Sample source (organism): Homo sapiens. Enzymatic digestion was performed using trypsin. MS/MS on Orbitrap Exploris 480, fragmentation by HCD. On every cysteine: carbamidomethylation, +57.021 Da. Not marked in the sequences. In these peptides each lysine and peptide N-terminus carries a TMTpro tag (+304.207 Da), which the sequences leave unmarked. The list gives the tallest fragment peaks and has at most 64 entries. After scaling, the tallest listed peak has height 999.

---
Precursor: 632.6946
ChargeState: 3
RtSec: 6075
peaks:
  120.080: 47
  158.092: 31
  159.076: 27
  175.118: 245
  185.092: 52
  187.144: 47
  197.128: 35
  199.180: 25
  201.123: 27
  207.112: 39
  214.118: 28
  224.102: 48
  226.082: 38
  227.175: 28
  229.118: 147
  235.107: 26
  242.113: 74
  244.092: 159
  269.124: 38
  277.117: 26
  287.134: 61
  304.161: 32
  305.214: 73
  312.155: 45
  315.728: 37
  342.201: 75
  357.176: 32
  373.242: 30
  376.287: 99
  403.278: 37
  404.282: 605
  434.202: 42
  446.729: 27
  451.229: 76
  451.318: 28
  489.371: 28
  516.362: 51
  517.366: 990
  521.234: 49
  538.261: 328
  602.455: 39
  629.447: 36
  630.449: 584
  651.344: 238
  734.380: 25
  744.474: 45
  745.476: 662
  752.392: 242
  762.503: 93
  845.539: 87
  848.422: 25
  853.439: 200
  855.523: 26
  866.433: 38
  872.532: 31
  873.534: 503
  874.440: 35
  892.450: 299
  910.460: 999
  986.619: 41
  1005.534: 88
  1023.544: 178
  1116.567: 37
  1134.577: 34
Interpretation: VLLDQLGTTISFER
Certainty: 99%
Other possibilities: none
Mods: only the fixed ones
Theoretical neutral mass: 1895.0689 Da
Cleavages seen: 13 of 13
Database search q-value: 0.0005
Order taken from the database: none
Matched peaks: 175.118 = y1, 304.161 = y2, 451.229 = y3, 538.261 = y4, 651.344 = y5, 752.392 = y6, 853.439 = y7, 910.460 = y8, 1023.544 = y9, 404.282 = b1, 517.366 = b2, 630.449 = b3, 745.476 = b4, 873.534 = b5, 986.619 = b6, 158.092 = y1-NH3, 287.134 = y2-NH3, 434.202 = y3-NH3, 521.234 = y4-NH3, 734.380 = y6-H2O, 892.450 = y8-H2O, 446.729 = y8-H2O++, 1005.534 = y9-H2O, 1134.577 = y10-NH3, 855.523 = b5-H2O, 376.287 = a1, 489.371 = a2, 602.455 = a3, 845.539 = a5, 159.076 = GT internal, 199.180 = LL-CO internal, 201.123 = IS internal, 207.112 = SF-CO internal, 227.175 = LL internal, 229.118 = LD internal, 235.107 = SF internal, 244.092 = DQ internal, 277.117 = FE internal, 342.201 = LLD internal, 357.176 = LDQ internal, 120.080 = imm(F), 305.214 = intact tag